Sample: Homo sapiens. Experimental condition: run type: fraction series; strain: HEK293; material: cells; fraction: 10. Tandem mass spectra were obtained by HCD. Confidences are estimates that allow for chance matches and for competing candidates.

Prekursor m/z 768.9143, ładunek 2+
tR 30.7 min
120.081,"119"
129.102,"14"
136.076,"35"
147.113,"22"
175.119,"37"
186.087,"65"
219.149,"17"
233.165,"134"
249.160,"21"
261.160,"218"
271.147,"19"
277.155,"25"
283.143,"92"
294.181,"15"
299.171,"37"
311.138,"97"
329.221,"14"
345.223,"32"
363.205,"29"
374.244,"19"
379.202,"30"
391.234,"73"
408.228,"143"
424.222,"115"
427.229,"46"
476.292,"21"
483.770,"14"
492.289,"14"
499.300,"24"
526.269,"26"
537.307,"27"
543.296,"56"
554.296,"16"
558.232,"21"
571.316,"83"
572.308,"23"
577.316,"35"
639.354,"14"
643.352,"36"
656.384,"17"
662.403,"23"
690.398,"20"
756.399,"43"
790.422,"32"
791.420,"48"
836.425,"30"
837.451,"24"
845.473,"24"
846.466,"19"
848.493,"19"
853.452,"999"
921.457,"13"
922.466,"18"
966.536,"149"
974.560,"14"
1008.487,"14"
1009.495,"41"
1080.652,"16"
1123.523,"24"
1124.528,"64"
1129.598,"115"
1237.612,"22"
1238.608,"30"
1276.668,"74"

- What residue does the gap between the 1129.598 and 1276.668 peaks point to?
  Delta = 147.070; match: phenylalanine (F) (residue mass 147.068).

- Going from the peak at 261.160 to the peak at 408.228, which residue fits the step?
  It works out to 147.068, which fits phenylalanine (F) (residue mass 147.068).

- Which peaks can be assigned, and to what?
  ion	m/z
y1 +R	175.119
y3 +GI	345.223
y5 +PE	571.316
y7 +GQ	756.399
y8 +P	853.452
y8^2	427.229
y9 +L	966.536
y9^2	483.770
y10 +Y	1129.598
y11 +F	1276.668
b2 +FL	261.160
b3 +F	408.228
y5-NH3	554.296
y8-NH3	836.425
a2	233.165
internal-GQ	186.087
internal-YL-CO	249.160
internal-YL	277.155
internal-FY-CO	283.143
internal-FY	311.138
internal-LFY	424.222
internal-LFYL	537.307
imm F	120.081
imm Y	136.076

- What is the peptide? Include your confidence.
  {"FLFYLPGQPEGIR": "99%"}

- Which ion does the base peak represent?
  Peak m/z 853.452 -> y8: the last 8 residues (PGQPEGIR), charge 1+.